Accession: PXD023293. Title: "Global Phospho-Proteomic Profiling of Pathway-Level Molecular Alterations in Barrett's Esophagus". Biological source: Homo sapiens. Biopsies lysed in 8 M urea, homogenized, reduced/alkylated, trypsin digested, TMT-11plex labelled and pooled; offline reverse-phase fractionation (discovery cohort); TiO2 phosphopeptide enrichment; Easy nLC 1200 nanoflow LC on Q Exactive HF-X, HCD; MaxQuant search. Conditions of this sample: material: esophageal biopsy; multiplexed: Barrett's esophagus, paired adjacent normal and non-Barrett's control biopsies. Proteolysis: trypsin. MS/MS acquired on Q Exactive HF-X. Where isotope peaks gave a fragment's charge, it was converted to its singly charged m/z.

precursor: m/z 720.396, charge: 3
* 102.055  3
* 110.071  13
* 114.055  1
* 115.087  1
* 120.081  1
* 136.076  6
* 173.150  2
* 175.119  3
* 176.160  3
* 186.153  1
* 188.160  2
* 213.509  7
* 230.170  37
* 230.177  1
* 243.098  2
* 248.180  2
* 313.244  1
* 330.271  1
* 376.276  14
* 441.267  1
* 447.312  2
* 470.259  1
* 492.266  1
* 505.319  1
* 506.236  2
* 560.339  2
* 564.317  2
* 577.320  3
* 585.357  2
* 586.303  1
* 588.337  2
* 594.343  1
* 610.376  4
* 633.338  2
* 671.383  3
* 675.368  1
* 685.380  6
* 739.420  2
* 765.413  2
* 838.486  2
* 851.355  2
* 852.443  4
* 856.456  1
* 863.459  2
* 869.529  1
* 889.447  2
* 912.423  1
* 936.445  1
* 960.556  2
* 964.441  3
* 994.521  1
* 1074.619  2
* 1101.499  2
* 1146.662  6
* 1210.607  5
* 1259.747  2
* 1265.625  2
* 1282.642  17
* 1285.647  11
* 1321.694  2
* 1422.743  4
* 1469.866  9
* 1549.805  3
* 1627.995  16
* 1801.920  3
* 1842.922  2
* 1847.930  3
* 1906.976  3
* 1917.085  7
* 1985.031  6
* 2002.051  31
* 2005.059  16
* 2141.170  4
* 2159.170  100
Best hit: [+42.0106]-AESSDK[+229.1629]LYRVEYAK[+229.1629] (confidence 0.90)
Mods: acetylation on the N-terminus, a TMT 6/10/11-plex tag on K6 and a TMT 6/10/11-plex tag on K14; Molecular formula: C91[13C]8H157N21[15N]2O30; Theoretical neutral mass: 2158.1676 Da; Cleavages seen: 9 of 13; Protein: Poly [ADP-ribose] polymerase 1 (PARP1, P09874); Observed mass: 2158.166 Da
Peaks accounted for:
p	2159.170
tag ion	230.170
y9	1627.995
y1	376.276
y12	1917.085
Imm-Y	136.076
y3	610.376
Imm-E	102.055
b11	1549.805
y2	447.312
b9	1321.694
b2	243.098
b6	889.447
y5	838.486
y4	739.420
b1	114.055